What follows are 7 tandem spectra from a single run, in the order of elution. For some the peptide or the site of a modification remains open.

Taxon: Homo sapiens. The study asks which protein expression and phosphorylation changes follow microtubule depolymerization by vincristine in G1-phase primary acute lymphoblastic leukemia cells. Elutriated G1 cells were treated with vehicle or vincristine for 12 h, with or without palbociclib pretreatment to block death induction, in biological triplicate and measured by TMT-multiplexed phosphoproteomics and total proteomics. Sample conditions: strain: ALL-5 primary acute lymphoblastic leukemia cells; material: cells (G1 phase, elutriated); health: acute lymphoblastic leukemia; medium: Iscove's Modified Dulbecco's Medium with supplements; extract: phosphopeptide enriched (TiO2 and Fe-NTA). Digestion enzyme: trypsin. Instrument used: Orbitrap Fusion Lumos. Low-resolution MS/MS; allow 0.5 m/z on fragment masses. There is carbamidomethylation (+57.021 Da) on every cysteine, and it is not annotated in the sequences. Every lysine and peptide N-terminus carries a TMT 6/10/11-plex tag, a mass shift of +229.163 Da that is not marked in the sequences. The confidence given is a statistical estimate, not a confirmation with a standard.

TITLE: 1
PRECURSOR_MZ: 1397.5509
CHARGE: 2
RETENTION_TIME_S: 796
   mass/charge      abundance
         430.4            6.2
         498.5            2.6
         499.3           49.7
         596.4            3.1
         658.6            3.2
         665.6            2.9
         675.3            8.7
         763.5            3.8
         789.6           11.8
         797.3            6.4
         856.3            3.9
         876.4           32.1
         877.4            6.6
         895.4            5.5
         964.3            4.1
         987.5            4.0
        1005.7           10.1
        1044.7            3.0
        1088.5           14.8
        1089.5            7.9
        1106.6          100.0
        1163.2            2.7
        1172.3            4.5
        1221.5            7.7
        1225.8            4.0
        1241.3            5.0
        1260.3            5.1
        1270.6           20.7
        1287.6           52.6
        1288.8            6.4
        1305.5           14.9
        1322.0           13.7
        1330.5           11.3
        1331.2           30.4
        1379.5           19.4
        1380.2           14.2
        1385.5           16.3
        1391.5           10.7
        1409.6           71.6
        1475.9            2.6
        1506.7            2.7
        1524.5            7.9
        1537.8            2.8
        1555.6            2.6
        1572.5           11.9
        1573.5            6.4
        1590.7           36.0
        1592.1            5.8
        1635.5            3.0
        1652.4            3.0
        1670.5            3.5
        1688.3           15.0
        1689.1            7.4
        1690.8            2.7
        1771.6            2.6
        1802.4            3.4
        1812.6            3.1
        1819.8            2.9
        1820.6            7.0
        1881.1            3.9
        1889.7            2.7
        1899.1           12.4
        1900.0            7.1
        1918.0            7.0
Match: EAS(ph)PSNSCQDSTDTESNNEEQR
Confidence in the match: 95%
Matched intensity: 68%
Precursor neutral mass: 2793.087 Da
Interpreted peaks: 1106.6 -> y9, 1409.6 -> y12, 1287.6 -> b10-H3PO4, 499.3 -> b3-H3PO4, 1590.7 -> b13-H3PO4, 876.4 -> y7, 1270.6 -> b9, 1385.5 -> b10, 1305.5 -> y11-NH3, 1088.5 -> y9-H2O, 789.6 -> y6, 1391.5 -> y12-H2O, 1005.7 -> y8, 675.3 -> y5, 1524.5 -> y13, 1221.5 -> y10, 1820.6 -> b15-H3PO4, 797.3 -> b6-H3PO4, 430.4 -> b2, 895.4 -> b6, 964.3 -> b7-H2O, 987.5 -> y8-H2O, 1812.6 -> y15, 596.4 -> b4-H3PO4, 1635.5 -> y14-NH3, 1044.7 -> b8-H3PO4, 1506.7 -> y13-H2O, 1475.9 -> b12-H3PO4, 1555.6 -> b12-H2O, 1771.6 -> b14-H2O

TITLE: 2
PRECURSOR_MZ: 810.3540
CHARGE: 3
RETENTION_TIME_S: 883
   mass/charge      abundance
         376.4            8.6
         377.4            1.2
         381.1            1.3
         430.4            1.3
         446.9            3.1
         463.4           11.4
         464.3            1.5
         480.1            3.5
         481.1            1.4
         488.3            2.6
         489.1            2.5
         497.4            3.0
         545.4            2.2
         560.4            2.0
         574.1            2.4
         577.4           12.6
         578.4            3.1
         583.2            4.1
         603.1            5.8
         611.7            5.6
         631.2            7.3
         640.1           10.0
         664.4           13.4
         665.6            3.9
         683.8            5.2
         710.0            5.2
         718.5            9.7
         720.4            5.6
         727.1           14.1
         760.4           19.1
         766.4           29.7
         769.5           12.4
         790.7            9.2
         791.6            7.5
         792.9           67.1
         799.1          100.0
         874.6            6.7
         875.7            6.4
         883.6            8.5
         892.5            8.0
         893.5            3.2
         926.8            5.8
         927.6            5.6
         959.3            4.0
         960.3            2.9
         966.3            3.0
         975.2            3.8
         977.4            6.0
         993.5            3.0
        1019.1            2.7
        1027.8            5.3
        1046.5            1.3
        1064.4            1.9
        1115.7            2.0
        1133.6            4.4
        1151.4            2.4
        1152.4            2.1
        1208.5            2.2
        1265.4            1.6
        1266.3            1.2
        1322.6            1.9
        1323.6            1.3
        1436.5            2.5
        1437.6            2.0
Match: M(ox)S(ph)GGSTMSSGGGNTNNSNSK
Confidence in the match: 40%
Other candidates: M(ox)SGGS(ph)TMSSGGGNTNNSNSK 30%; MSGGST(ph)M(ox)SSGGGNTNNSNSK 15%; M(ox)SGGST(ph)MSSGGGNTNNSNSK 10%
Precursor neutral mass: 2428.040 Da
Interpreted peaks, taking the likeliest candidate: 760.4 -> b14-H2O(2+), 727.1 -> y13(2+), 664.4 -> y4, 577.4 -> y3, 769.5 -> b14(2+), 463.4 -> y2, 640.1 -> y11(2+), 376.4 -> y1, 883.6 -> b16(2+), 892.5 -> y6, 977.4 -> b7, 926.8 -> b17(2+), 720.4 -> b14-H3PO4(2+), 710.0 -> b13-H2O(2+), 665.6 -> y4 M+1, 893.5 -> y6 M+1, 578.4 -> y3 M+1, 446.9 -> y6(2+), 497.4 -> y7(2+), 993.5 -> y7, 1436.5 -> b13, 1151.4 -> b9, 1208.5 -> b10, 1152.4 -> b9 M+1, 1437.6 -> b13 M+1, 1322.6 -> b12, 464.3 -> y2 M+1, 1323.6 -> b12 M+1

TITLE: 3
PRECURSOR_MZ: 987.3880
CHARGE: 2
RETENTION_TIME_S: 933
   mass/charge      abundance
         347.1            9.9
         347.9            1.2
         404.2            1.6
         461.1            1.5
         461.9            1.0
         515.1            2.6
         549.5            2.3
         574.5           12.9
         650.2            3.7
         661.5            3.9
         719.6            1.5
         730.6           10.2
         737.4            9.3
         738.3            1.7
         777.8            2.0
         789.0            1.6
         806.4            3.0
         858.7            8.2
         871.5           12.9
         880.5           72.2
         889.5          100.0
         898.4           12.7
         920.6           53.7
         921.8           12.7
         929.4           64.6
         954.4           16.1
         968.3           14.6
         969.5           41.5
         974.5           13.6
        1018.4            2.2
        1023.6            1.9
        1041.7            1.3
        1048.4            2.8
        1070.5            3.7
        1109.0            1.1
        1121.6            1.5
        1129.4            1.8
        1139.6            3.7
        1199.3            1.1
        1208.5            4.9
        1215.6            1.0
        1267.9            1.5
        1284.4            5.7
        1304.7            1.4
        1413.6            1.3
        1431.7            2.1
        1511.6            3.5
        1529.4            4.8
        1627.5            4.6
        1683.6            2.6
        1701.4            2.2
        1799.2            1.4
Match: SSGISS(ph)QNS(ph)STSDGDR
Confidence in the match: 90%
Other candidates: SSGISS(ph)QNSS(ph)TSDGDR 5%
Matched intensity: 25%
Precursor neutral mass: 1972.761 Da
Interpreted peaks, taking the likeliest candidate: 920.6 -> y9-H3PO4, 574.5 -> b4, 730.6 -> b6-H3PO4, 347.1 -> y3, 737.4 -> y7, 858.7 -> b7-H3PO4, 1627.5 -> b13, 661.5 -> b5, 1139.6 -> b9-H3PO4, 650.2 -> y6, 1070.5 -> b8, 806.4 -> y8-H3PO4, 1048.4 -> y10-H3PO4, 549.5 -> y5, 1018.4 -> y9, 738.3 -> y7 M+1, 1215.6 -> y11-H3PO4

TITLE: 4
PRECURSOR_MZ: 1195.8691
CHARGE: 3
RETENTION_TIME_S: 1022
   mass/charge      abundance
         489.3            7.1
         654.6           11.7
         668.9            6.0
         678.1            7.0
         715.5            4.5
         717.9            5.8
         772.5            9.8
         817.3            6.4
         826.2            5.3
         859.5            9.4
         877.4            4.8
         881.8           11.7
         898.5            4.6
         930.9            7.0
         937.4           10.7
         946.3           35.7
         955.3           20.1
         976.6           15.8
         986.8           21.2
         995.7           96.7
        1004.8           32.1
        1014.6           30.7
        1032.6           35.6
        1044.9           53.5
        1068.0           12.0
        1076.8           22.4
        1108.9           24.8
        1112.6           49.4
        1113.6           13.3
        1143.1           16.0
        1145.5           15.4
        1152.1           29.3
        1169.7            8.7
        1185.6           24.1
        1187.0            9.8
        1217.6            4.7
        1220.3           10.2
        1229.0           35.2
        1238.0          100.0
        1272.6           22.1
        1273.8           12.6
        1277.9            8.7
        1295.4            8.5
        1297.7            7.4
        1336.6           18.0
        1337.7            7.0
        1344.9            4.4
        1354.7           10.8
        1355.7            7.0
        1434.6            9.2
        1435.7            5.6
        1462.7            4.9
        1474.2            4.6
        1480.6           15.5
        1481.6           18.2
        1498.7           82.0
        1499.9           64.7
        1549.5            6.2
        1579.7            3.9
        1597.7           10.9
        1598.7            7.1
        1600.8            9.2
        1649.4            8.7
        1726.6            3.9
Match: RS(ph)SEEVDGQHPAQEEVPESPQTSGPEAENR
Confidence in the match: 50%
Other candidates: RSS(ph)EEVDGQHPAQEEVPESPQTSGPEAENR 50%
Precursor neutral mass: 3584.585 Da
Interpreted peaks, taking the likeliest candidate: 1238.0 -> y23(2+), 995.7 -> b16-H3PO4(2+), 1498.7 -> y14, 1044.9 -> b16(2+), 1112.6 -> b7, 946.3 -> b15-H3PO4(2+), 1014.6 -> b7-H3PO4, 1152.1 -> b19-H3PO4(2+), 1108.9 -> b18-H3PO4(2+), 1185.6 -> y11, 1076.8 -> y20(2+), 1272.6 -> y12, 1481.6 -> y14-NH3, 1336.6 -> b10-H3PO4, 1480.6 -> y14-H2O, 1145.5 -> y21(2+), 1113.6 -> b7 M+1, 1273.8 -> y12 M+1, 881.8 -> b14-H3PO4(2+), 1597.7 -> y15, 772.5 -> y7, 859.5 -> y8, 1600.8 -> y29(2+), 1434.6 -> b10, 1169.7 -> b8, 1649.4 -> b28(2+), 1295.4 -> y24(2+), 1297.7 -> b9, 489.3 -> y4, 1598.7 -> y15 M+1, 1337.7 -> b10-H3PO4 M+1, 817.3 -> b13-H3PO4(2+), 1549.5 -> b26(2+), 668.9 -> b10-H3PO4(2+), 877.4 -> b22-H3PO4(3+), 898.5 -> b5, 715.5 -> y6, 1344.9 -> y25(2+), 1579.7 -> y15-H2O

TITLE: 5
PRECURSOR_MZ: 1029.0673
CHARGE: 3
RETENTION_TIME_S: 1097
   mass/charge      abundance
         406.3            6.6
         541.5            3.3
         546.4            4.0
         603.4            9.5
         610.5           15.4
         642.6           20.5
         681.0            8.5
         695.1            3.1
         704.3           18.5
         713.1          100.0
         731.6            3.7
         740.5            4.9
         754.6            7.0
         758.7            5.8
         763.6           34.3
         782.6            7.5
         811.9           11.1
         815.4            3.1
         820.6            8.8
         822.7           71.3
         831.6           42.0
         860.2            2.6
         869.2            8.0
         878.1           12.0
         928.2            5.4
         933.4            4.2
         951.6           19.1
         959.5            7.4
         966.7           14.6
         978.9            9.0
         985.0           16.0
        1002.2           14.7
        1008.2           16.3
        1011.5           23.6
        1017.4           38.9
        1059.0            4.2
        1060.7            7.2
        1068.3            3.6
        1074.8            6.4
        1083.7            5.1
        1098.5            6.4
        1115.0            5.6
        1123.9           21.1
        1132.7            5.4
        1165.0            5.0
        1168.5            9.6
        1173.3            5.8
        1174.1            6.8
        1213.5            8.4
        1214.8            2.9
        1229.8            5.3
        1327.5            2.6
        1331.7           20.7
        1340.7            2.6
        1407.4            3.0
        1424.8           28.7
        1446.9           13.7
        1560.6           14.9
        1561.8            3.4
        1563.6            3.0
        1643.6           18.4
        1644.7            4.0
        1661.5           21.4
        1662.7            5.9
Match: QNS(ph)TPESDYDNTPNDM(ox)EPDGM(ox)GSSR
Confidence in the match: 50%
Other candidates: QNST(ph)PESDYDNTPNDM(ox)EPDGM(ox)GSSR 40%; QNSTPES(ph)DYDNTPNDM(ox)EPDGM(ox)GSSR 5%
Precursor neutral mass: 3084.180 Da
Interpreted peaks, taking the likeliest candidate: 713.1 -> y13(2+), 822.7 -> y8 or b12-H2O(2+), 831.6 -> b12(2+), 1017.4 -> y18(2+), 763.6 -> y14(2+), 1424.8 -> y13, 1123.9 -> b17-H2O(2+), 1331.7 -> b9, 642.6 -> b4-H3PO4, 951.6 -> y9, 1008.2 -> y18-H2O(2+), 610.5 -> y6, 1560.6 -> b11, 966.7 -> b6, 1446.9 -> b10, 878.1 -> y16(2+), 1168.5 -> b8, 820.6 -> y15(2+) or b5-NH3, 1213.5 -> y11, 869.2 -> y16-H2O(2+), 782.6 -> b12-H3PO4(2+), 959.5 -> y17(2+), 1060.7 -> y19(2+), 754.6 -> y14-H2O(2+), 406.3 -> y4, 1098.5 -> y10, 928.2 -> b14-H2O(2+), 1229.8 -> b19-H2O(2+), 1083.7 -> b17-H3PO4(2+), 740.5 -> b4, 1068.3 -> b16(2+), 1561.8 -> b11 M+1, 541.5 -> b3-H3PO4, 1407.4 -> b24-H3PO4(2+), 1327.5 -> y12, 1340.7 -> b21(2+)

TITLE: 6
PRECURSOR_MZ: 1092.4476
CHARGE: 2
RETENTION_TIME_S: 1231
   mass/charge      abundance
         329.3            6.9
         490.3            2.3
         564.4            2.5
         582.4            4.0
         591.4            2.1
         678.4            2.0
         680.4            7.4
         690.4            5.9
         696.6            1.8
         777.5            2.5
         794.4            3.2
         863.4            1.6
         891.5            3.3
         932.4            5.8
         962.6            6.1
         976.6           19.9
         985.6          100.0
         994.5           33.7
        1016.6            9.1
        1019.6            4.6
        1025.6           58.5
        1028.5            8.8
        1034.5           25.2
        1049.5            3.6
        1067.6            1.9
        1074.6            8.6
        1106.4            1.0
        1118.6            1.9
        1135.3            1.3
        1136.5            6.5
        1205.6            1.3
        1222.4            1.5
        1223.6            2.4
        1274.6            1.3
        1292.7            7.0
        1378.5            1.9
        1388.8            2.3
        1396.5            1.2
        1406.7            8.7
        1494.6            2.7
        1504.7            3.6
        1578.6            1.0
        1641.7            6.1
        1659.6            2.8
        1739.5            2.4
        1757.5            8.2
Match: METVSNASSSS(ph)NPSS(ph)PGR
Confidence in the match: 80%
Other candidates: METVSNASSSS(ph)NPS(ph)SPGR 10%
Precursor neutral mass: 2182.881 Da
Interpreted peaks, taking the likeliest candidate: 1406.7 -> b12-H3PO4, 680.4 -> y6, 1292.7 -> b11-H3PO4, 329.3 -> y3, 1136.5 -> b9, 962.6 -> b7, 690.4 -> b4, 582.4 -> y6-H3PO4, 1049.5 -> b8, 1504.7 -> b12, 891.5 -> b6, 794.4 -> y7, 1494.6 -> y14, 777.5 -> b5, 1223.6 -> b10, 490.3 -> b2, 591.4 -> b3, 1118.6 -> b9-H2O, 863.4 -> y8-H3PO4, 1396.5 -> y14-H3PO4

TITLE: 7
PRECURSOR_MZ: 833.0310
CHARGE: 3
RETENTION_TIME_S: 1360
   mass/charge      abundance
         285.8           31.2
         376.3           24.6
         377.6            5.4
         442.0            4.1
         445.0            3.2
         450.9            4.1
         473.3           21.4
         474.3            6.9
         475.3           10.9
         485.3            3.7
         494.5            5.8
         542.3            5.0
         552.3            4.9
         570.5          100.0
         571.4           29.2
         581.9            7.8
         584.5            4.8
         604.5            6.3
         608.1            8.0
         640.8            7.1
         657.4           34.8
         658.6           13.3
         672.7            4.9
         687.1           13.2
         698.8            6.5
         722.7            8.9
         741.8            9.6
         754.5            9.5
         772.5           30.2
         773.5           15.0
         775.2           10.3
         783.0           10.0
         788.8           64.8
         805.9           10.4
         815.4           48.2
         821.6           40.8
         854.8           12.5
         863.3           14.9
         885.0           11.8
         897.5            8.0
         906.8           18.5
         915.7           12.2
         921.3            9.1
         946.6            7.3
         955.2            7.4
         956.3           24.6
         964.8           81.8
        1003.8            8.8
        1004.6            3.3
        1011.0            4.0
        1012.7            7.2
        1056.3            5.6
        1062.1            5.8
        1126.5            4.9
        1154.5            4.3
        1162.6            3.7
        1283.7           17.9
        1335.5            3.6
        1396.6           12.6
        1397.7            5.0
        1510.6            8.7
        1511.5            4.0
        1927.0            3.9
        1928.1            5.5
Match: SASS(ph)DTS(ph)EELNSQDSPPK
Confidence in the match: 40%
Other candidates: SASS(ph)DT(ph)SEELNSQDSPPK 25%; SASSDT(ph)S(ph)EELNSQDSPPK 10%; SAS(ph)S(ph)DTSEELNSQDSPPK 5%
Precursor neutral mass: 2496.071 Da
Interpreted peaks, taking the likeliest candidate: 570.5 -> y3, 964.8 -> b15(2+), 657.4 -> y4, 285.8 -> y3(2+), 772.5 -> y5, 571.4 -> y3 M+1, 376.3 -> y1, 473.3 -> y2, 1283.7 -> b9, 773.5 -> y5 M+1, 863.3 -> b13(2+), 1396.6 -> b10, 854.8 -> b13-H2O(2+) or b13-NH3(2+), 915.7 -> b15-H3PO4(2+), 475.3 -> b3, 754.5 -> y5-H2O, 921.3 -> b14(2+), 1003.8 -> b16-H2O(2+) or y15-NH3(2+), 1510.6 -> b11, 608.1 -> y9(2+), 474.3 -> y2 M+1, 698.8 -> b10(2+), 494.5 -> y7(2+), 1056.3 -> b8-H3PO4, 1928.1 -> b16-H3PO4 M+1, 1397.7 -> b10 M+1, 1126.5 -> a8, 672.7 -> y10(2+), 1154.5 -> b8, 450.9 -> y6(2+), 1511.5 -> b11 M+1, 1927.0 -> b16-H3PO4